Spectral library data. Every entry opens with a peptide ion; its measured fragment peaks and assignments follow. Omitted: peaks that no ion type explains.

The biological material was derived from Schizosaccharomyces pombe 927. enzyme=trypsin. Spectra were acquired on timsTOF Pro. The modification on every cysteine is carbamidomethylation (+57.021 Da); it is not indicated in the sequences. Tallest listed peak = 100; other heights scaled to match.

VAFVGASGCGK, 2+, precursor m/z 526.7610
318.180 19 b3
468.723 16 y10-17^2
508.216 17 y5
518.247 13 precursor-17^2
579.256 28 y6
636.273 100 y7
735.345 50 y8
Certainty: 99%